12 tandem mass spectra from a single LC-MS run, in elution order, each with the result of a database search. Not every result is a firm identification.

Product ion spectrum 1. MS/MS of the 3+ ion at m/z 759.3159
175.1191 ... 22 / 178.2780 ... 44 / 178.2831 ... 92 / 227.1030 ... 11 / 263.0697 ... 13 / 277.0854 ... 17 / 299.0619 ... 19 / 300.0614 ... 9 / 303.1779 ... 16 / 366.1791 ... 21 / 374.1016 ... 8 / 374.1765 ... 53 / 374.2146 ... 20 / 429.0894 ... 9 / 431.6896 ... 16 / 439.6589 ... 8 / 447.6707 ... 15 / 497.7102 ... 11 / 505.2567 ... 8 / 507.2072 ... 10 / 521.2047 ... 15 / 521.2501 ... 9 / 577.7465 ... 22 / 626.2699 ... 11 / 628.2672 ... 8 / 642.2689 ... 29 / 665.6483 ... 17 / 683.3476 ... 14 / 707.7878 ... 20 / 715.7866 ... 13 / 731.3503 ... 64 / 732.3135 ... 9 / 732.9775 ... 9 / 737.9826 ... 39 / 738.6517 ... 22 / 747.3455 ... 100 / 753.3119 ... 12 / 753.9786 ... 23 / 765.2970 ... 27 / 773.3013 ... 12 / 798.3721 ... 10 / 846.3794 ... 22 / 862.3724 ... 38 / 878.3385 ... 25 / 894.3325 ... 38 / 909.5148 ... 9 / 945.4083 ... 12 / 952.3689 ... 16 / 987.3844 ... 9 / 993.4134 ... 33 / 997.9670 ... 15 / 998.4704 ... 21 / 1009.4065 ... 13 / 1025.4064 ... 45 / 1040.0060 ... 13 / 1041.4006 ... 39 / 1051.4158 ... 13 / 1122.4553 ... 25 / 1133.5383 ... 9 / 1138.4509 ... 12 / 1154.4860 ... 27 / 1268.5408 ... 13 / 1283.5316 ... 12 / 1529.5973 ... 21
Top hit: KM[Oxidation]DENMEFLEMDPEM[Oxidation]AQR
Reliability: 0.50
Close rivals: KMDENM[Oxidation]EFLEMDPEM[Oxidation]AQR (0.40); KM[Oxidation]DENMEFLEM[Oxidation]DPEMAQR (0.05)
Localization is not certain.
Measured neutral mass: 2274.926 Da
Explained peaks (best match): 175.1191 is y1; 227.1030 is int. PE; 263.0697 is int. M[Oxidation]D; 277.0854 is int. EM[Oxidation]; 303.1779 is y2; 374.1765 is y6^2+; 374.2146 is y3; 431.6896 is y7^2+; 447.6707 is b7^2+; 521.2047 is b8^2+; 521.2501 is y4; 577.7465 is b9^2+; 642.2689 is b10^2+; 683.3476 is y6-64; 707.7878 is b11^2+; 737.9826 is prec-64^3+; 747.3455 is y6; 753.3119 is prec-18^3+; 765.2970 is b6; 798.3721 is y7-64; 862.3724 is y7; 894.3325 is b7; 987.3844 is b16^2+; 993.4134 is y8; 1041.4006 is b8; 1051.4158 is b17^2+; 1122.4553 is y9; 1154.4860 is b9; 1283.5316 is b10; 1529.5973 is b12

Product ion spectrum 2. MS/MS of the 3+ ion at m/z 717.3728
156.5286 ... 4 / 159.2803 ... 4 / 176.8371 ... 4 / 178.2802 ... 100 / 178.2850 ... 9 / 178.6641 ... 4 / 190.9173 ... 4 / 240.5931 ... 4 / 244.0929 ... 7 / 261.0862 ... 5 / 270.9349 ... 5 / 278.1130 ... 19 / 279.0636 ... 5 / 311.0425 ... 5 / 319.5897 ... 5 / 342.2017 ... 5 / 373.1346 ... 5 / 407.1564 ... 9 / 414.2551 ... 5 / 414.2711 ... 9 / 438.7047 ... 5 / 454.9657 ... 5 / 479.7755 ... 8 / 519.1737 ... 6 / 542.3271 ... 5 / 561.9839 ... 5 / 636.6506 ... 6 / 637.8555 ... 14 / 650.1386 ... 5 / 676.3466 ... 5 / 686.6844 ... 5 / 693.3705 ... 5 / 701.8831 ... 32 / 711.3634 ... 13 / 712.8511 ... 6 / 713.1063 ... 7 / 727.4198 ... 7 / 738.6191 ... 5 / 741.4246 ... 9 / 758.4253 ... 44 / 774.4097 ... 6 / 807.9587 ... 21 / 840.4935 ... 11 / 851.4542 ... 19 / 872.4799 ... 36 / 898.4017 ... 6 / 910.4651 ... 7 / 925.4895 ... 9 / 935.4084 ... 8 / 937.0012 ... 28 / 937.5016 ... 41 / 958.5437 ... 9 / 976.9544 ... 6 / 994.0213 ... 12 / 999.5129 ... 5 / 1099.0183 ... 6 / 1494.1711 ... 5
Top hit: YNEEVIQFC[+71.0371]LIGRPNVGK
Reliability: 0.90
Measured neutral mass: 2149.097 Da
Explained peaks: 244.0929 is int. NE; 261.0862 is b2-17; 278.1130 is b2; 342.2017 is int. EVI; 373.1346 is int. NEE; 407.1564 is b3; 519.1737 is b4-17; 637.8555 is y11^2+; 693.3705 is y12-17^2+; 701.8831 is y12^2+; 711.3634 is prec-18^3+; 727.4198 is y7; 758.4253 is y13^2+; 807.9587 is y14^2+; 872.4799 is y15^2+; 937.0012 is y16^2+; 937.5016 is y16^2+ 13C; 994.0213 is y17^2+

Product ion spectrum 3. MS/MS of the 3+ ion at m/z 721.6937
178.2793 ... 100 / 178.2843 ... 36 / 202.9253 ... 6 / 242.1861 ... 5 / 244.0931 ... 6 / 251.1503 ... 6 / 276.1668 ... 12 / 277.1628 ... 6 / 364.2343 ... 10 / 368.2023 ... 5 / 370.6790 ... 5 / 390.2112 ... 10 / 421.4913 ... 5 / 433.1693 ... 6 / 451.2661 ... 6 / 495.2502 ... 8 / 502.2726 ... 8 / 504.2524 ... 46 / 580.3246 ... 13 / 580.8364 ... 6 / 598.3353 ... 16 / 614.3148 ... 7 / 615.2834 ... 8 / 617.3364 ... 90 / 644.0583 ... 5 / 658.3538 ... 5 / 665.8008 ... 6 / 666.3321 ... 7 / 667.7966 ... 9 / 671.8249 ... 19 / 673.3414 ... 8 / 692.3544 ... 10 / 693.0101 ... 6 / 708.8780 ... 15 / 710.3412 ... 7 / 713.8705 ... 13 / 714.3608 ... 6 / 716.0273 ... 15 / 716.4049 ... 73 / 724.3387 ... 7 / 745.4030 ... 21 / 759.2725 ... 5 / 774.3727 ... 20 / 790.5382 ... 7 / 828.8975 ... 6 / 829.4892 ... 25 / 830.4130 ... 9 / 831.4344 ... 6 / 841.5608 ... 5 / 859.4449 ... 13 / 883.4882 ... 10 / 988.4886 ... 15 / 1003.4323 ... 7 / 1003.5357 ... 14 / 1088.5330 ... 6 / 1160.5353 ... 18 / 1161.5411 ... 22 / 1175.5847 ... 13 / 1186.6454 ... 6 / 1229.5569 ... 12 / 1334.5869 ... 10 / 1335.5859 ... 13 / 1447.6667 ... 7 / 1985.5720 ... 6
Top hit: HIISFFNEGDC[+71.0371]LVLNNTR
Reliability: 0.90
Measured neutral mass: 2162.059 Da
Explained peaks: 244.0931 is int. NE; 251.1503 is b2; 276.1668 is y2; 364.2343 is b3; 390.2112 is y3; 451.2661 is b4; 502.2726 is y8^2+; 504.2524 is y4; 580.3246 is b5-18; 598.3353 is b5; 617.3364 is y5; 667.7966 is b11^2+; 716.4049 is y6; 724.3387 is b12^2+; 745.4030 is b6; 774.3727 is y13-18^2+; 829.4892 is y7; 830.4130 is b14^2+; 859.4449 is b7; 988.4886 is b8; 1003.5357 is y8; 1160.5353 is b10; 1161.5411 is b10 13C; 1175.5847 is y10; 1334.5869 is b11; 1335.5859 is b11 13C; 1447.6667 is b12

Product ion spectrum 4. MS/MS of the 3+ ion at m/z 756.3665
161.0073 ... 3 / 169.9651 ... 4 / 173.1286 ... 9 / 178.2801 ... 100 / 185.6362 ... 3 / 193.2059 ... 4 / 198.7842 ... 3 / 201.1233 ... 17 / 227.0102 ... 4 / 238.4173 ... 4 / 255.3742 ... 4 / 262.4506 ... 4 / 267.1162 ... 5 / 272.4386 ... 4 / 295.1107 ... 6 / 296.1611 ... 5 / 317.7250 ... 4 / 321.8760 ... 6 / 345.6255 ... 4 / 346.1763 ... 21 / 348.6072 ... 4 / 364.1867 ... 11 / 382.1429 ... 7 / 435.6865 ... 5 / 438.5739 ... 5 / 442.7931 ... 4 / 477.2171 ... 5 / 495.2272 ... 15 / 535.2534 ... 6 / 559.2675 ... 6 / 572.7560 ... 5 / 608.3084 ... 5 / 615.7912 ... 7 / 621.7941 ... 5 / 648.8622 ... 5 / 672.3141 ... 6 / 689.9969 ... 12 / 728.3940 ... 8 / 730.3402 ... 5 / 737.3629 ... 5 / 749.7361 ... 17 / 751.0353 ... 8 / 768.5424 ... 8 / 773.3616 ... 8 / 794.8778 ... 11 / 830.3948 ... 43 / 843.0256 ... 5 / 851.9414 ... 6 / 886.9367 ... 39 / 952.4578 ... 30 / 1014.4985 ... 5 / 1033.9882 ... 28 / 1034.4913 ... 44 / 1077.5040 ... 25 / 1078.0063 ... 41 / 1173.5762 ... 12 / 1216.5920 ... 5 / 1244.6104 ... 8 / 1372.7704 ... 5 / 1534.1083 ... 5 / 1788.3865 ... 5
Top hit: ISYMLADSAAAC[+71.0371]LLTHQEMK
Reliability: 0.90
Measured neutral mass: 2266.078 Da
Explained peaks: 173.1286 is a2; 201.1233 is b2; 267.1162 is int. YM-28; 295.1107 is int. YM; 346.1763 is b3-18; 364.1867 is b3; 382.1429 is int. SYM; 477.2171 is b4-18; 495.2272 is b4; 535.2534 is y4; 608.3084 is b5; 672.3141 is y5; 737.3629 is y13^2+; 773.3616 is y6; 794.8778 is y14^2+; 830.3948 is y15^2+; 886.9367 is y16^2+; 1033.9882 is y18^2+; 1034.4913 is y18^2+ 13C; 1077.5040 is y19^2+; 1078.0063 is y19^2+ 13C; 1173.5762 is y9; 1244.6104 is y10

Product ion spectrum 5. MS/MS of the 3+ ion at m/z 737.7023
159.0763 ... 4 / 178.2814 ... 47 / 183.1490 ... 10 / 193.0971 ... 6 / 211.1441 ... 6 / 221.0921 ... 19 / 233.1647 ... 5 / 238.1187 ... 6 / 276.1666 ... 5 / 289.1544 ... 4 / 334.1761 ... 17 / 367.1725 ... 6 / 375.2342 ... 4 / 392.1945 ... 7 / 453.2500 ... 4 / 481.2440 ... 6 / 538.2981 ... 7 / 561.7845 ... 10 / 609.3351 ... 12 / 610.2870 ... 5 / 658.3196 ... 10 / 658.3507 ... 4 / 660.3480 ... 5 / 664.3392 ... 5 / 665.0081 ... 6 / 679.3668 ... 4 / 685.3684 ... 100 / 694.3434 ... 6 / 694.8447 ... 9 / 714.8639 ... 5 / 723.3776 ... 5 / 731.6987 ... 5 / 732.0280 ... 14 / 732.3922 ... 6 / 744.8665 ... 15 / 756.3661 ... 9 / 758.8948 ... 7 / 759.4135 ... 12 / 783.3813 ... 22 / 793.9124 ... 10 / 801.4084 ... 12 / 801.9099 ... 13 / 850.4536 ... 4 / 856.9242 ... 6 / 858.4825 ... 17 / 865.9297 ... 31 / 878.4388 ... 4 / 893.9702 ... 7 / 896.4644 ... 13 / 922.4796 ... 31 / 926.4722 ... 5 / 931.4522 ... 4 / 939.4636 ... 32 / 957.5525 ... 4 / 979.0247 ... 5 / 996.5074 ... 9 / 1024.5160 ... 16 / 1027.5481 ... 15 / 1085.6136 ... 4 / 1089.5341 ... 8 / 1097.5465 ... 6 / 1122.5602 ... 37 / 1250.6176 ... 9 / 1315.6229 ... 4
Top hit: YGLFEITHQPELC[+71.0371]AYVTR
Reliability: 0.90
Measured neutral mass: 2210.085 Da
Explained peaks: 193.0971 is a2; 221.0921 is b2; 276.1666 is y2; 334.1761 is b3; 367.1725 is int. THQ; 375.2342 is y3; 392.1945 is y6^2+; 453.2500 is a4; 481.2440 is b4; 538.2981 is y4; 561.7845 is y9^2+; 609.3351 is y5; 610.2870 is b5; 658.3196 is b11^2+; 664.3392 is y16^3+; 694.3434 is y11^2+; 694.8447 is y11^2+ 13C; 714.8639 is b12^2+; 723.3776 is b6; 731.6987 is prec-18^3+; 732.0280 is prec-17^3+; 744.8665 is y12^2+; 783.3813 is y6; 801.4084 is y13^2+; 801.9099 is y13^2+ 13C; 856.9242 is y14-18^2+; 865.9297 is y14^2+; 896.4644 is y7; 939.4636 is y15^2+; 1024.5160 is y17^2+; 1089.5341 is b9; 1122.5602 is y9; 1250.6176 is y10; 1315.6229 is b11
Further peaks fit a co-eluting peptide: GTPIGSLAAETEQVVVFHAGTK, 3+, precursor 738.06. Ions: 159.0763 is b2; 660.3480 is y6; 759.4135 is y7; 858.4825 is y8; 957.5525 is y9; 1085.6136 is y10

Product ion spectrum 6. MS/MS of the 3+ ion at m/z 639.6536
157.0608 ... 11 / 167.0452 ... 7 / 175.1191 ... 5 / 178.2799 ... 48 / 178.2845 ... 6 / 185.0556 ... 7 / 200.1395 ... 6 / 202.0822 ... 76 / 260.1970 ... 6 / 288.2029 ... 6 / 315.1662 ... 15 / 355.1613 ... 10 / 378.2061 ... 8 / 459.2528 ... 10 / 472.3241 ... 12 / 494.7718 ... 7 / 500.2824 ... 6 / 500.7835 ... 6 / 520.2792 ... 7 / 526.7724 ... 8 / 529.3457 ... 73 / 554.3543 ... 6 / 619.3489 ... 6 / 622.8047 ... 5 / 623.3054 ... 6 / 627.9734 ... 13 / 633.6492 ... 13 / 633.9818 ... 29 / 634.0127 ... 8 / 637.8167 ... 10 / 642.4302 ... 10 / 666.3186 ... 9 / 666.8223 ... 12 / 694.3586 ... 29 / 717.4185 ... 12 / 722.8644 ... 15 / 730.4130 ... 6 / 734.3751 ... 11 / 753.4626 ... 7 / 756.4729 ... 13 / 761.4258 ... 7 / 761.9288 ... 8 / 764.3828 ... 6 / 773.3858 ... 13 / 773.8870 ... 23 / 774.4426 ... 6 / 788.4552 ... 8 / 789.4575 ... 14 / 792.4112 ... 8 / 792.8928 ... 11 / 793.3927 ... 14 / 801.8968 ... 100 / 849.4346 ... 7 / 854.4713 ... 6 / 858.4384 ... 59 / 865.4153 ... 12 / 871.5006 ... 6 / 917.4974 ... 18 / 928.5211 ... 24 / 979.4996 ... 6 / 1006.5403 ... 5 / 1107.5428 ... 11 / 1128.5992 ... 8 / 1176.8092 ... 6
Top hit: SNLGTLSHELMDVEMLK
Reliability: 0.99
Modified residues: none | Explained intensity: 52% | Measured neutral mass: 1915.939 Da
Explained peaks: 185.0556 is b2-17; 202.0822 is b2; 260.1970 is y2; 315.1662 is b3; 355.1613 is b4-17; 520.2792 is y4; 526.7724 is b10^2+; 619.3489 is y5; 622.8047 is y10^2+; 623.3054 is y10^2+ 13C; 633.6492 is prec-18^3+; 633.9818 is prec-17^3+; 666.3186 is y11^2+; 666.8223 is y11^2+ 13C; 722.8644 is y12^2+; 734.3751 is y6; 764.3828 is y13-18^2+; 773.3858 is y13^2+; 773.8870 is y13^2+ 13C; 792.8928 is y14-18^2+; 793.3927 is y14-18^2+ 13C; 801.8968 is y14^2+; 849.4346 is y15-18^2+; 858.4384 is y15^2+; 865.4153 is y7; 1107.5428 is y9

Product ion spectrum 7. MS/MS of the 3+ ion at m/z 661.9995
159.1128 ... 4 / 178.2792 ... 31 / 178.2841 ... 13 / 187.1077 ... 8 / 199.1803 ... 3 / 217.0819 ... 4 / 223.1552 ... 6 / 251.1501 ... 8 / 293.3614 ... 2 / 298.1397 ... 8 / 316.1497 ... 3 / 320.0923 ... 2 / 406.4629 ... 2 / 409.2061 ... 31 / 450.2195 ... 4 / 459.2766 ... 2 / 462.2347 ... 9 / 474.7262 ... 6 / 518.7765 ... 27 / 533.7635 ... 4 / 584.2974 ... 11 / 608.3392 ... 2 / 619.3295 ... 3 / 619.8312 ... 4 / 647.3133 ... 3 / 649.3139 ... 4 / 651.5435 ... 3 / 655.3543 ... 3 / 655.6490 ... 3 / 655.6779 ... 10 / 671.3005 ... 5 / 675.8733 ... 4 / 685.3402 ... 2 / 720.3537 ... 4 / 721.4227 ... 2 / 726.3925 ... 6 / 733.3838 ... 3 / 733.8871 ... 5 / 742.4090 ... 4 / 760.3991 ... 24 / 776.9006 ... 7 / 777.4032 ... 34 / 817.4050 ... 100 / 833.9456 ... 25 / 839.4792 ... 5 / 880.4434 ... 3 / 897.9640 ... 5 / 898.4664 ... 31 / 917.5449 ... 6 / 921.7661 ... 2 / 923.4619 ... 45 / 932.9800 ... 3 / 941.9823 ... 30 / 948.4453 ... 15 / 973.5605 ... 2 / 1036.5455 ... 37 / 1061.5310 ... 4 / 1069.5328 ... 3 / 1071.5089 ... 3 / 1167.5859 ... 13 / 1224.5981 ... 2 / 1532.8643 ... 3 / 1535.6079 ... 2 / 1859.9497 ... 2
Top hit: RFDDLLYLMPAAQTSDK
Reliability: 0.99
Modified residues: none | Explained intensity: 51% | Measured neutral mass: 1982.977 Da
Explained peaks: 409.2061 is y8^2+; 450.2195 is y4; 462.2347 is b7^2+; 474.7262 is y9^2+; 518.7765 is b8^2+; 584.2974 is b9^2+; 647.3133 is b5; 649.3139 is y6; 720.3537 is y7; 760.3991 is b6; 817.4050 is y8; 923.4619 is b7; 948.4453 is y9; 1036.5455 is b8; 1061.5310 is y10; 1167.5859 is b9; 1224.5981 is y11

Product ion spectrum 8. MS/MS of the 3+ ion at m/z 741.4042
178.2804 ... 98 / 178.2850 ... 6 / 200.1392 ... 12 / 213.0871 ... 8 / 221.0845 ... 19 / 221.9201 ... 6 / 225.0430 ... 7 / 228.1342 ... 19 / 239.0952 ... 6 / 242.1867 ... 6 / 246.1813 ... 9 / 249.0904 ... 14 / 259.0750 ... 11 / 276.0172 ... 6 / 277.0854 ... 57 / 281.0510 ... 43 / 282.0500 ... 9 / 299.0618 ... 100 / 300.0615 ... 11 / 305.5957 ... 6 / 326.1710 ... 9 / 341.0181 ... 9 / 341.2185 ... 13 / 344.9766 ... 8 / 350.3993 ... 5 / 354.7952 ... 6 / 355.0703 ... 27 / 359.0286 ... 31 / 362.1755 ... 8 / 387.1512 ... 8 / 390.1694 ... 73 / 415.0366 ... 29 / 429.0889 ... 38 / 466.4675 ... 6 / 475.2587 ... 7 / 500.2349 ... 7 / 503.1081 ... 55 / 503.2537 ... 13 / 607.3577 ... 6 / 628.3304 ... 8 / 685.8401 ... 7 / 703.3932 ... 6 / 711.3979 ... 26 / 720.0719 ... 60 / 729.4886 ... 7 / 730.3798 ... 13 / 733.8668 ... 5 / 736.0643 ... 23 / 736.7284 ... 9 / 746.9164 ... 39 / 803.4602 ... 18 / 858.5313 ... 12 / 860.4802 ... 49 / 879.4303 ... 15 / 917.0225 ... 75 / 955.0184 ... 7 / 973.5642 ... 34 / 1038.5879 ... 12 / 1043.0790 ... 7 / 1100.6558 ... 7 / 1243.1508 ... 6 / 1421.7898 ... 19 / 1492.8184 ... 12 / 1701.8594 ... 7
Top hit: M[Oxidation]EIINIAGYTEIEKLEIVK
Reliability: 0.99
Modified residues: oxidation on M1 | Explained intensity: 46% | Measured neutral mass: 2221.191 Da
Explained peaks: 213.0871 is b2-64; 246.1813 is y2; 249.0904 is a2; 259.0750 is b2-18; 277.0854 is b2; 326.1710 is b3-64; 341.2185 is int. IIN; 362.1755 is a3; 390.1694 is b3; 475.2587 is a4; 503.2537 is b4; 711.3979 is y12^2+; 720.0719 is prec-64^3+; 729.4886 is y6; 730.3798 is b6; 746.9164 is y13^2+; 803.4602 is y14^2+; 858.5313 is y7; 860.4802 is y15^2+; 917.0225 is y16^2+; 973.5642 is y17^2+; 1100.6558 is y9; 1421.7898 is y12; 1492.8184 is y13

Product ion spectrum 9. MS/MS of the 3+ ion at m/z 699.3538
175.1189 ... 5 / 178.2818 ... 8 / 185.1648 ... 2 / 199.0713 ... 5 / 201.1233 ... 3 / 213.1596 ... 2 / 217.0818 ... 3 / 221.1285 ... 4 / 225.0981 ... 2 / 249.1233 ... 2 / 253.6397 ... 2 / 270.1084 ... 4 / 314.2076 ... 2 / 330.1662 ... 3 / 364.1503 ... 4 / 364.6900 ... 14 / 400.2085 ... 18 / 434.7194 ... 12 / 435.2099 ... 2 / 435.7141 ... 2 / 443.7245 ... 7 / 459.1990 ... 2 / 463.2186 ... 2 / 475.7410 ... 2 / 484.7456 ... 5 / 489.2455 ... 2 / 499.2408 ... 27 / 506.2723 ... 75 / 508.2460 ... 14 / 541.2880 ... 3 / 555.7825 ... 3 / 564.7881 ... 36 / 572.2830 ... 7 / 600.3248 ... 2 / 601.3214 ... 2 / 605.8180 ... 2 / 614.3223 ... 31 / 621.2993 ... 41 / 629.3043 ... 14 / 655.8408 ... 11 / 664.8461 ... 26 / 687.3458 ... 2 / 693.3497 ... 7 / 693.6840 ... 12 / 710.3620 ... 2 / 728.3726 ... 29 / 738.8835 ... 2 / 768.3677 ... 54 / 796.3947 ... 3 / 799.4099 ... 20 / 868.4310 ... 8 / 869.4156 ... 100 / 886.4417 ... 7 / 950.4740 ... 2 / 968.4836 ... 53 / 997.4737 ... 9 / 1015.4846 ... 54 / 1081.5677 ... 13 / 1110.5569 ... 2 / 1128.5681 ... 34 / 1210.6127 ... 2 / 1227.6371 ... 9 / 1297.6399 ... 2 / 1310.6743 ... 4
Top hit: HSSFLGVASELVTFDPAYR
Reliability: 0.99
Modified residues: none | Explained intensity: 97% | Measured neutral mass: 2095.040 Da
Explained peaks: 175.1189 is y1; 185.1648 is int. LV-28; 199.0713 is int. SE-18; 201.1233 is int. VT; 213.1596 is int. LV; 217.0818 is int. SE; 221.1285 is int. TF-28; 225.0981 is b2; 249.1233 is int. TF; 253.6397 is y4^2+; 314.2076 is int. LVT; 330.1662 is int. SEL; 364.1503 is int. TFD; 364.6900 is b7^2+; 400.2085 is b8^2+; 434.7194 is b9-18^2+; 435.2099 is y7^2+; 443.7245 is b9^2+; 459.1990 is b4; 463.2186 is int. VTFD; 475.7410 is y8-18^2+; 484.7456 is y8^2+; 489.2455 is y4-17; 499.2408 is b10-18^2+; 506.2723 is y4; 508.2460 is b10^2+; 541.2880 is y9^2+; 555.7825 is b11-18^2+; 564.7881 is b11^2+; 572.2830 is b5; 614.3223 is b12^2+; 621.2993 is y5; 629.3043 is b6; 655.8408 is b13-18^2+; 664.8461 is b13^2+; 693.3497 is prec-18^3+; 693.6840 is prec-17^3+; 710.3620 is b7-18; 728.3726 is b7; 768.3677 is y6; 799.4099 is b8; 868.4310 is b9-18; 869.4156 is y7; 886.4417 is b9; 950.4740 is y8-18; 968.4836 is y8; 997.4737 is b10-18; 1015.4846 is b10; 1081.5677 is y9; 1110.5569 is b11-18; 1128.5681 is b11; 1210.6127 is y10; 1227.6371 is b12; 1297.6399 is y11; 1310.6743 is b13-18

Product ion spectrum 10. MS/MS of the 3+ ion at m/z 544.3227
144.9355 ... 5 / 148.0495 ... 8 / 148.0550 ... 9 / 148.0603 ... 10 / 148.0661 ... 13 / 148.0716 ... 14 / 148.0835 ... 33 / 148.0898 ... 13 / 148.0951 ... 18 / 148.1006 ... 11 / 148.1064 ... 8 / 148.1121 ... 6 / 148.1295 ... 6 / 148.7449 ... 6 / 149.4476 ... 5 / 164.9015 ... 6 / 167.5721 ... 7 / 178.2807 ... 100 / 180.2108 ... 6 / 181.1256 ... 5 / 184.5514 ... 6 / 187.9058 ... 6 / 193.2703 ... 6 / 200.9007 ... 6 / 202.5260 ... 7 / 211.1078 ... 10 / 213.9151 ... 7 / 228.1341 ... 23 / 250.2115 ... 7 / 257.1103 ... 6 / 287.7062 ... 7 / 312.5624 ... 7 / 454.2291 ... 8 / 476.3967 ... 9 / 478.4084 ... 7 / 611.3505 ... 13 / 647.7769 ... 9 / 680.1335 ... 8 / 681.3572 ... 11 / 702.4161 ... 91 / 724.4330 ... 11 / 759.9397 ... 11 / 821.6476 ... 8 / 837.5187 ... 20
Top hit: INPENLIILVDHLK
Reliability: 0.90
Modified residues: none | Explained intensity: 32% | Measured neutral mass: 1629.946 Da
Explained peaks: 211.1078 is b2-17; 228.1341 is b2; 454.2291 is b4; 611.3505 is y5; 681.3572 is b6; 702.4161 is y12^2+; 724.4330 is y6; 837.5187 is y7

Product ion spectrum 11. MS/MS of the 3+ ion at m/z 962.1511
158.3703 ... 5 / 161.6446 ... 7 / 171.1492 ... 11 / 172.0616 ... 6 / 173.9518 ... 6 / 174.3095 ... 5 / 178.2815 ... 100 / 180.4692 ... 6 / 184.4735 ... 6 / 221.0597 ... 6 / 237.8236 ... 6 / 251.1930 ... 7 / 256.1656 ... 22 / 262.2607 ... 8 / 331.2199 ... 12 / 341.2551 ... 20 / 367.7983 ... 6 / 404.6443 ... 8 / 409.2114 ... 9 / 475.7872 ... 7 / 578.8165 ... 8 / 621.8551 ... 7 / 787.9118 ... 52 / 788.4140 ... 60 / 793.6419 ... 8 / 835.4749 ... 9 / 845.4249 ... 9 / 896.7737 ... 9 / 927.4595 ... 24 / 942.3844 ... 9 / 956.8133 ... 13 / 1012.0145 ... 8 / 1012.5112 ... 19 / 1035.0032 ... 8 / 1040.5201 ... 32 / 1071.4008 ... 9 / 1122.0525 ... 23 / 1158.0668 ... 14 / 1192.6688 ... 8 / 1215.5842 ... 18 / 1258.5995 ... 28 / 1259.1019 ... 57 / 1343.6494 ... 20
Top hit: VVGISDAYGGLYDPEGLDIDYLLDRR
Reliability: 0.90
Modified residues: none | Explained intensity: 51% | Measured neutral mass: 2883.431 Da
Explained peaks: 171.1492 is a2; 256.1656 is b3; 331.2199 is y2; 787.9118 is y13^2+; 788.4140 is y13^2+ 13C; 835.4749 is y6; 845.4249 is y14^2+; 1012.0145 is y17^2+; 1012.5112 is y17^2+ 13C; 1040.5201 is y18^2+; 1122.0525 is y19^2+; 1258.5995 is y22^2+; 1259.1019 is y22^2+ 13C; 1343.6494 is y24^2+

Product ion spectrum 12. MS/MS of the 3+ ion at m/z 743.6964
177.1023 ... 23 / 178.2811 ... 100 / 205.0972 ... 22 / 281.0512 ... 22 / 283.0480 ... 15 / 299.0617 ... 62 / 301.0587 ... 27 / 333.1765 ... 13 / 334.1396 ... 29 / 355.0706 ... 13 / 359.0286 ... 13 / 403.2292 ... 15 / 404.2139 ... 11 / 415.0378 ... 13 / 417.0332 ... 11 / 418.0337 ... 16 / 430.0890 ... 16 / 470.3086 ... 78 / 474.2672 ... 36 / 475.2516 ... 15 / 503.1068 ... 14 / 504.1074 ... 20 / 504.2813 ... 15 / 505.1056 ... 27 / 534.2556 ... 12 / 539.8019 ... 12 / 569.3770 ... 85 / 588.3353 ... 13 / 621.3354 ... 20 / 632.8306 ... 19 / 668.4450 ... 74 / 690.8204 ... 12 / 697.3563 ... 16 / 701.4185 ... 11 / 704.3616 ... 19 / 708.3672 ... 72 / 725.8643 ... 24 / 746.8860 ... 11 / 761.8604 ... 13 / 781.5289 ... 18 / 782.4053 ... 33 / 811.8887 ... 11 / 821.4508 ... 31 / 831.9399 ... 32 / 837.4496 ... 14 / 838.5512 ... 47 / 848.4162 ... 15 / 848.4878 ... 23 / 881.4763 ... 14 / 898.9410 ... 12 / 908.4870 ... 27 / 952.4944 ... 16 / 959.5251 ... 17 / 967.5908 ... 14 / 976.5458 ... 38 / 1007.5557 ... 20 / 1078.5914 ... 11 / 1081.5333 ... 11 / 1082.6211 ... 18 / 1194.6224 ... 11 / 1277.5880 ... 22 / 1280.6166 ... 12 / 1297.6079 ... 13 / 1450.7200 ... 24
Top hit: GFEVTGIDLSEEMLSFAQQK
Reliability: 0.99
Modified residues: none | Explained intensity: 24% | Measured neutral mass: 2228.067 Da
Explained peaks: 177.1023 is a2; 205.0972 is b2; 334.1396 is b3; 403.2292 is y3; 474.2672 is y4; 534.2556 is b5; 621.3354 is y5; 704.3616 is b7; 708.3672 is y6; 821.4508 is y7; 848.4162 is y15^2+; 898.9410 is y16^2+; 952.4944 is y8; 1081.5333 is y9; 1277.5880 is b12; 1297.6079 is y11

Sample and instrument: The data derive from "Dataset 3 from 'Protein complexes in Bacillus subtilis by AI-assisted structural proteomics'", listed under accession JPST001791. Sample: Bacillus subtilis subsp. subtilis str. 168. In-cell crosslinking mass spectrometry with the cleavable crosslinker DSSO was used to map protein-protein interactions in Bacillus subtilis. For this dataset the soluble proteome of crosslinked cells was separated by protein size exclusion chromatography into pools, each digested, with crosslinked peptides enriched and fractionated by cation exchange and peptide size exclusion chromatography before LC-MS; results were used to validate AlphaFold-Multimer models. Sample details: strain: 168; material: cells, soluble proteome; treatment: in-cell crosslinking with DSSO; extract: crosslinked peptides enriched by cation exchange and size exclusion chromatography. Proteolytic enzyme: trypsin. The data come from Orbitrap Fusion Lumos.